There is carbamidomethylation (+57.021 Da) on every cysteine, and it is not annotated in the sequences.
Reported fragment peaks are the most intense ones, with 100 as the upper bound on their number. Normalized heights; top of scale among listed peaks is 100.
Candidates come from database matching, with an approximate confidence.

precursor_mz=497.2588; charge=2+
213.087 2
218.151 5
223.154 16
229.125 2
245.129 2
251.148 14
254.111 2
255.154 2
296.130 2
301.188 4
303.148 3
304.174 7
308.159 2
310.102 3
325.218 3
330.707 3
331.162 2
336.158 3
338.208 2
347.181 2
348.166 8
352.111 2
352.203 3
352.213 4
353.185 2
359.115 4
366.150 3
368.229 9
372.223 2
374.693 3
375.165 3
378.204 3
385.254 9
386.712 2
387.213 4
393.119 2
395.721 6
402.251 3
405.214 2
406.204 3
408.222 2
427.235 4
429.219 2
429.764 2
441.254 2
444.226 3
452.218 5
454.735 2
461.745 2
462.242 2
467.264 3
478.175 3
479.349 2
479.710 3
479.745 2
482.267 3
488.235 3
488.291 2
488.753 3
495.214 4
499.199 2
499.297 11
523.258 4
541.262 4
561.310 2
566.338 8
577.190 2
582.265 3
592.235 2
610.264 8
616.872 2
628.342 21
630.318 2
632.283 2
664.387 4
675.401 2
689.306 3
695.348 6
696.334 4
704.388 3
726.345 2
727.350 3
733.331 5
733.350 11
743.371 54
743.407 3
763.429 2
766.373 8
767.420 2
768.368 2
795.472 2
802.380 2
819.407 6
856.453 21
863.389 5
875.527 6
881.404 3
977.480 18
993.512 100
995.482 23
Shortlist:
* HLDENPLR: 99%
PTMs: none
Error: -0.9 ppm
Explained intensity: 49%
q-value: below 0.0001
Source protein: Phospholipase D (CCNA_00556, A0A0H3C739)
Location: 169-176
Precursor neutral mass: 992.503 Da
Ions assigned: 223.154 is a2, 251.148 is b2, 296.130 is b5-H2O^2, 348.166 is b3-H2O, 368.229 is y3-NH3, 385.254 is y3, 482.267 is y4-NH3, 488.753 is precursor-NH3^2, 495.214 is b4, 499.297 is y4, 592.235 is b5-NH3, 628.342 is y5, 726.345 is y6-NH3, 743.371 is y6, 802.380 is b7-NH3, 819.407 is b7, 856.453 is y7, 993.512 is precursor

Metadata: The sample was sourced from Caulobacter vibrioides NA1000. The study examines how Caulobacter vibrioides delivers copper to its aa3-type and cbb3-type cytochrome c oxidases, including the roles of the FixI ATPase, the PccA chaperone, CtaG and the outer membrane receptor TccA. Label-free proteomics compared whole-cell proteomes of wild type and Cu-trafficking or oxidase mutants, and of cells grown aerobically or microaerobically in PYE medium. Experimental condition: strain: NA1000; material: whole cells. Peptides were produced with trypsin as the protease. Instrument used: timsTOF Pro.